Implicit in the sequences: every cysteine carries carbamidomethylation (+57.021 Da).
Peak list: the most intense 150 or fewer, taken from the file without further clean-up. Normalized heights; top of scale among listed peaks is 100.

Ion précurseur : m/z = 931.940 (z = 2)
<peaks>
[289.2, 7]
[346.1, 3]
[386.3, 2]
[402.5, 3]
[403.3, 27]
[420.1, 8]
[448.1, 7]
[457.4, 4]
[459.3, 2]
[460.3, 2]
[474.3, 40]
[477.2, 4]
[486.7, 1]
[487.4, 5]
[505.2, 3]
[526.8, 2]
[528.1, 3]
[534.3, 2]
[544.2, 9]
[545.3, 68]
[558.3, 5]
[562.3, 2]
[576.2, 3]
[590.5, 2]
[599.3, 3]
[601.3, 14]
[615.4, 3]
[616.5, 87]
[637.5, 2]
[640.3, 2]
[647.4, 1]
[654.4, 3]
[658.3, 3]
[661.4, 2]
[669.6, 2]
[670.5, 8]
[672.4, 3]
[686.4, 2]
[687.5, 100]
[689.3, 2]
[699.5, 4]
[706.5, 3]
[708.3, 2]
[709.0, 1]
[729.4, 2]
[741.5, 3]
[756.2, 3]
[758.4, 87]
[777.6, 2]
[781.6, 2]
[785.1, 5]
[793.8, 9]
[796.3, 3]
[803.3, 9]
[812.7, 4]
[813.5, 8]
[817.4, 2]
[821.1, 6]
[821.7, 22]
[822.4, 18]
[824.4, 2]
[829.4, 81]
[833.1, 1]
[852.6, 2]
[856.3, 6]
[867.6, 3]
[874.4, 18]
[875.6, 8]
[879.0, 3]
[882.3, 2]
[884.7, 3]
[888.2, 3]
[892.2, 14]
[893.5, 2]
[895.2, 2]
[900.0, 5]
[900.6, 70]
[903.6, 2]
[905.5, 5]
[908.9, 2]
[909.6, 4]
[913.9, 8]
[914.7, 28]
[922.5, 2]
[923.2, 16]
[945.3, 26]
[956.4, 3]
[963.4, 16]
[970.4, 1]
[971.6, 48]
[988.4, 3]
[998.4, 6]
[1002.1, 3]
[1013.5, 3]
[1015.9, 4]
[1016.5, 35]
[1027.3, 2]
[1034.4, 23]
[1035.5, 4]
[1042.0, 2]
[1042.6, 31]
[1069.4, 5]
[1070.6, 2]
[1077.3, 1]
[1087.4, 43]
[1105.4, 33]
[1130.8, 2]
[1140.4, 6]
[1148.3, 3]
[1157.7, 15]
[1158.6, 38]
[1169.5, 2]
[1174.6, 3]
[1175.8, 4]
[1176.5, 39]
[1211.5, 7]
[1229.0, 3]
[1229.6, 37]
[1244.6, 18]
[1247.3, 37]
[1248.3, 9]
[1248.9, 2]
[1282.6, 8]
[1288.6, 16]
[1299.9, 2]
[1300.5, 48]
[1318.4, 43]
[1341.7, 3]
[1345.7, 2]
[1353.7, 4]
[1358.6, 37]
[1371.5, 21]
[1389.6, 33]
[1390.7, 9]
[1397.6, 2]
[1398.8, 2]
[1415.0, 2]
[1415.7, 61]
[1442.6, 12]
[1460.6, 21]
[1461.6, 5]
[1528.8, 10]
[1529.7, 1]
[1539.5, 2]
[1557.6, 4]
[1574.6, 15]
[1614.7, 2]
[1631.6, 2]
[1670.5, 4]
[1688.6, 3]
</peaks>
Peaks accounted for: y8 687.5, y9 758.4, y7 616.5, y10 829.4, y6 545.3, y17 1415.7, b16-H2O 1300.5, b13-H2O 1087.4, b16 1318.4, y5 474.3, b14 1176.5, b14-H2O 1158.6, b15 1247.3, b15-H2O 1229.6, y16 1358.6, b12-H2O 1016.5, b17 1389.6, b13 1105.4, y4 403.3, b12 1034.4, y20 2+ 821.7, b17-H2O 1371.5, b18 1460.6, precursor-H2O 2+ 923.2, b19 1574.6, b18-H2O 1442.6, y18 1528.8, b15 iso1 1248.3, b17 iso1 1390.7, y19 2+ 793.8, a5 420.1, y3 289.2, b5 448.1, b18 iso1 1461.6, b12 iso1 1035.5, b19-NH3 1557.6, a6 477.2, b6 505.2, y6-NH3 528.1, y12-NH3 956.4, y7-NH3 599.3, b21 1688.6, y16-NH3 1341.7, b20 1631.6, y18 iso1 1529.7
Suggested sequence: GYGGLGRGGDSGAAAAAANGGR (near certain, 99%)
PTMs: none
Chemical formula: C74H119N29O28
Calculated mass: 1861.8779 Da
Matched intensity: 66%
Source protein: Major ampullate spidroin 3B variant 3 (MaSp3B3, A0A8X6WIM3)
Residues: 516-537
Species: Trichonephila clavipes
Precursor neutral mass: 1861.865 Da
Cleavage: one end was not made by the enzyme

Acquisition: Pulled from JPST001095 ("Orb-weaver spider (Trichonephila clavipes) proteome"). The analysed material came from Trichonephila clavipes. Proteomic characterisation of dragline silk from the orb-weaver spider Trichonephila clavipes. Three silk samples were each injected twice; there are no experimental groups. Recorded for this sample: material: dragline silk. Proteolysis was carried out with trypsin. Acquired on LTQ Orbitrap. The fragment scans are low resolution (about ±0.5 m/z).